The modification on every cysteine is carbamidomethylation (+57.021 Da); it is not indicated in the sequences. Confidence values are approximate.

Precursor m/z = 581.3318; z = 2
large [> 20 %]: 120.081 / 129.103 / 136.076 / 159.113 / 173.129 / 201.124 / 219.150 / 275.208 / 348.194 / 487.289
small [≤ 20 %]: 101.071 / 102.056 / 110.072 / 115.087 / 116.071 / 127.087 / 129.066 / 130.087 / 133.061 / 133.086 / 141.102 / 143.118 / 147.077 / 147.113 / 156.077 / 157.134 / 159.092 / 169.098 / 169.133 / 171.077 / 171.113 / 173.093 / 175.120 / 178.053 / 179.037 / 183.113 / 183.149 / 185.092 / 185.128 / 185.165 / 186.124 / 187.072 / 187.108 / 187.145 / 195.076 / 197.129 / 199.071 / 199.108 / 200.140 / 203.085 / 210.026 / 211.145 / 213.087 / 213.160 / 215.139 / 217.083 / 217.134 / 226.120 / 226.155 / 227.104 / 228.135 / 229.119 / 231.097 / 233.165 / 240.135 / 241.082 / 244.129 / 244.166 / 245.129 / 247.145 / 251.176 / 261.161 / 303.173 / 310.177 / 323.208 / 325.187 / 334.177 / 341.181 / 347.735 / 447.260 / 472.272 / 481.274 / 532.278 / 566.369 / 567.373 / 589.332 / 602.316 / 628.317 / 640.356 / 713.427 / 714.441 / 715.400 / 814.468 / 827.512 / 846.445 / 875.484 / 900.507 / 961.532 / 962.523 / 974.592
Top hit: SLFVIDPN[+0.9840]KK (prob. 98%)
Modifications: deamidation on N8 | Molecular formula: C54H88N12O16 | Theoretical neutral mass: 1160.6441 Da | Intensity explained: 39% | Bonds covered: 7 of 9
Ions assigned:
F immonium	120.081
y1-H2O	129.103
y1-NH3	130.087
y1	147.113
a2	173.129
b2-H2O	183.113
b2	201.124
y2	275.208
int(PN[+0.9840]K)	341.181
b3	348.194
b4	447.260
y8-H2O++	472.272
y8++	481.274
y4	487.289
y5	602.316
y6	715.400
y7	814.468
y8	961.532

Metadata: Digestion was done with trypsin. The instrument was Q Exactive, and the fragmentation method was HCD.